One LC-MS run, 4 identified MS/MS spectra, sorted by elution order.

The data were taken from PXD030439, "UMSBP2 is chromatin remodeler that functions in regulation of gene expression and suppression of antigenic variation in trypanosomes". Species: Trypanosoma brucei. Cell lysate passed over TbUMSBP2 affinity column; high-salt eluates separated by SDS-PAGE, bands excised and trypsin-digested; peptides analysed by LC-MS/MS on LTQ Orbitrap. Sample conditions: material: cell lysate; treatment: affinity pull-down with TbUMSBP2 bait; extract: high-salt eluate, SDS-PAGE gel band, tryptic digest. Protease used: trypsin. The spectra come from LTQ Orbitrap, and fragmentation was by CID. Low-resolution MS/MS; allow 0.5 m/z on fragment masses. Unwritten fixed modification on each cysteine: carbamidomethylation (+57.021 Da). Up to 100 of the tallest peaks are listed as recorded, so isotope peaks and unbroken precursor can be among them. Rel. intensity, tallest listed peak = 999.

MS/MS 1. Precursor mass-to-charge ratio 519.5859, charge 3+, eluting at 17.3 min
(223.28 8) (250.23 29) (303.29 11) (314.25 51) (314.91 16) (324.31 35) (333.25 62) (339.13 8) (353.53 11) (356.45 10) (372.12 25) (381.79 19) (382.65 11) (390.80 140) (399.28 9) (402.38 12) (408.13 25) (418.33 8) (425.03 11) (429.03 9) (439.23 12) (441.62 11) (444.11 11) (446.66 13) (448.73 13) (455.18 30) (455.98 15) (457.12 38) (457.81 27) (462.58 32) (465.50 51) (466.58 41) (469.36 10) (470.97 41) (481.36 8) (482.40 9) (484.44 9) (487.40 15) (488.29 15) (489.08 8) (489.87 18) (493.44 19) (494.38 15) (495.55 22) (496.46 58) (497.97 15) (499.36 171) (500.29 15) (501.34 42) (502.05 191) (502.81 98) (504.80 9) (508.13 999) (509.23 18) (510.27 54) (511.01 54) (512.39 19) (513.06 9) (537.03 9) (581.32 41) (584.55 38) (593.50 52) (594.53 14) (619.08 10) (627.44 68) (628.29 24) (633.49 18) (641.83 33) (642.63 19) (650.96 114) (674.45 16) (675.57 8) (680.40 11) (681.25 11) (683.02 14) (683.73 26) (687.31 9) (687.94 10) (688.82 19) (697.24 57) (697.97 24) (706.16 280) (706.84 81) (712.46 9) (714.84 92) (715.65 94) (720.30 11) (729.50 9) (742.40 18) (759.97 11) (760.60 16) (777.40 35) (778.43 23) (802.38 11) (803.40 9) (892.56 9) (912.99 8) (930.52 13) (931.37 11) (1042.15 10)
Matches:
1) KQDLYEDKPVQR + a calcium ion in place of two protons (+37.947 Da) (site open)	90%
Neutral mass: 1555.736 Da
Peak annotations: 250.23 (y4++) | 314.25 (y5++) | 372.12 (b3) | 408.13 (b6++) | 455.18 (y7++) | 499.36 (y4) | 500.29 (y4 isotope) | 593.50 (y9++) | 627.44 (y5) | 628.29 (y5 isotope) | 650.96 (y10++) | 706.16 (y11-H2O++ or y11-NH3++) | 714.84 (y11++)

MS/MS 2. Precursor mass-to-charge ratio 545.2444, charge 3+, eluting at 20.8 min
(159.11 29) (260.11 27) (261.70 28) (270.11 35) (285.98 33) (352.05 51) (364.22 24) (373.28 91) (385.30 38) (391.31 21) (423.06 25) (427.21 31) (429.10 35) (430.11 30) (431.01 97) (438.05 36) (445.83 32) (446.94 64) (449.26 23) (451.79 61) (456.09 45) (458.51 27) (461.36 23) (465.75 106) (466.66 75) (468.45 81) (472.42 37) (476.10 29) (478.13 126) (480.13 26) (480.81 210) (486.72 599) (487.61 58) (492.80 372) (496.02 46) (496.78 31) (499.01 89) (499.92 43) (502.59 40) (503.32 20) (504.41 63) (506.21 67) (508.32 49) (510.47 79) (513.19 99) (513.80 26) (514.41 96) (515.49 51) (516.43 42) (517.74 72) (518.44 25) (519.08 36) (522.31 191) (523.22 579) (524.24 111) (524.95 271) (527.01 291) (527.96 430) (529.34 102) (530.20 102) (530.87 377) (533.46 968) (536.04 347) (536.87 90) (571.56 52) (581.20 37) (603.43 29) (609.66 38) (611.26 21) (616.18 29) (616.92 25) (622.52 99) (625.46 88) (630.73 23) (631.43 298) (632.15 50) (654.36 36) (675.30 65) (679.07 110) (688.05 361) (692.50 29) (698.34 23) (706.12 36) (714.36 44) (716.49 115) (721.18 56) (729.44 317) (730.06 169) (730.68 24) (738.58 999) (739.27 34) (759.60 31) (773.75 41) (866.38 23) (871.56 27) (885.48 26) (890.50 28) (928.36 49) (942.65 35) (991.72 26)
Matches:
1) SATITDDGESPHPLR with a calcium ion in place of two protons (+37.947 Da) (unlocalised)	90%
Neutral mass: 1632.711 Da
Peak annotations: 159.11 (b2) | 260.11 (b3) | 373.28 (b4) | 385.30 (y3) | 465.75 (y8++) | 492.80 (y13+++) | 522.31 (y4) | 523.22 (y9++) | 625.46 (b12++) | 631.43 (y11++) | 688.05 (y12++) | 729.44 (y13-H2O++) | 738.58 (y13++) | 928.36 (b9)

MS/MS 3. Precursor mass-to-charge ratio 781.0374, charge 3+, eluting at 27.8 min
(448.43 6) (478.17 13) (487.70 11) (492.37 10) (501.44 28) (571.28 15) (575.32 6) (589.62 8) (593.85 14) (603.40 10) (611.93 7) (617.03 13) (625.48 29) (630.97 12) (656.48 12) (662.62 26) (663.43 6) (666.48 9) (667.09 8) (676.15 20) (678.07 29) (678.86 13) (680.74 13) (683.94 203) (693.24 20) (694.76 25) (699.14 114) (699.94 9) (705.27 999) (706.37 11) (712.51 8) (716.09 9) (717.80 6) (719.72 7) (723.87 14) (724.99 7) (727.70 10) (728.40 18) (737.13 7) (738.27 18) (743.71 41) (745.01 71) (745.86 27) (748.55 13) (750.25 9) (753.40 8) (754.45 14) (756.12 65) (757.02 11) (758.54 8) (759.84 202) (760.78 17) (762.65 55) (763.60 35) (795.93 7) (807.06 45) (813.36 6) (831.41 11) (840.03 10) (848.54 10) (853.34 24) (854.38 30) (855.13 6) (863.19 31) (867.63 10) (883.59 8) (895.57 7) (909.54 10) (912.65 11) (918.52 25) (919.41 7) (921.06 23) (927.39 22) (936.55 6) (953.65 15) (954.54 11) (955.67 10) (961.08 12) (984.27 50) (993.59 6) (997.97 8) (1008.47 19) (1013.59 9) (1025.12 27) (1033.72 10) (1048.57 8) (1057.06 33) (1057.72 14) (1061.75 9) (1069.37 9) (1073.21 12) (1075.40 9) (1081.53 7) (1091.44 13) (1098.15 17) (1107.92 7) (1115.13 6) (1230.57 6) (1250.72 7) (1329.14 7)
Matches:
1) IDPYQVDHLM(ox)HPNLEPGAEK + a sodium ion in place of a proton (+21.982 Da) (site open)	90%
Neutral mass: 2340.090 Da
Peak annotations: 501.44 (y5) | 694.76 (b11++) | 699.14 (y18-H2O+++) | 705.27 (y18+++) | 745.01 (y13++) | 853.34 (b7) | 863.19 (y15++) | 921.06 (b15++) | 927.39 (y16++) | 1057.06 (y18++)

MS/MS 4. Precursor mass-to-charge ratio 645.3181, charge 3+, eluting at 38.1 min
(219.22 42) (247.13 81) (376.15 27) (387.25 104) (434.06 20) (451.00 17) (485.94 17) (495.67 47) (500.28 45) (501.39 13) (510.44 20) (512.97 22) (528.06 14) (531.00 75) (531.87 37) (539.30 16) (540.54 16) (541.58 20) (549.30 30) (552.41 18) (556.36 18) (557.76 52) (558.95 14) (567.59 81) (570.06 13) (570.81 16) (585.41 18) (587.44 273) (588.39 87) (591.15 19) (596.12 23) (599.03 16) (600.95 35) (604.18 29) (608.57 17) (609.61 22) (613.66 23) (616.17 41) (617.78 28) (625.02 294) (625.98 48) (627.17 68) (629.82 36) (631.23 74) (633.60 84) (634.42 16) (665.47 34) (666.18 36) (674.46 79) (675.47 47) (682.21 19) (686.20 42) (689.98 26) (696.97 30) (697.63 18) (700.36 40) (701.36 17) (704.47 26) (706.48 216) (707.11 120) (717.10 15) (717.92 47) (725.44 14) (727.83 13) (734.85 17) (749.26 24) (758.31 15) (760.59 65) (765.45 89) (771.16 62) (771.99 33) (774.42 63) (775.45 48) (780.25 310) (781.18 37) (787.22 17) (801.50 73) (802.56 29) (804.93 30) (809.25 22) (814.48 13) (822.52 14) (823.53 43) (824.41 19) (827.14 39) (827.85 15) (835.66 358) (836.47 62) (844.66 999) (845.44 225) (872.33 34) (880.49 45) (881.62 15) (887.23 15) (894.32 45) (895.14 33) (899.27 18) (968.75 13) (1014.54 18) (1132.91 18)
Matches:
1) FVEFYGPGVDTLSLPDR + a sodium ion in place of a proton (+21.982 Da) (site open)	90%
Neutral mass: 1932.932 Da
Peak annotations: 219.22 (a2) | 247.13 (b2) | 376.15 (b3) | 387.25 (y3) | 500.28 (y4) | 501.39 (y4 isotope) | 567.59 (b10++) | 587.44 (y5) | 588.39 (y5 isotope) | 625.02 (y12++) | 674.46 (b12++) | 700.36 (y6) | 701.36 (y6 isotope) | 706.48 (y13++) | 717.92 (b13++) | 765.45 (b14-H2O++) | 774.42 (b14++) | 780.25 (y14++) | 801.50 (y7) | 802.56 (y7 isotope) | 835.66 (y15-H2O++) | 844.66 (y15++)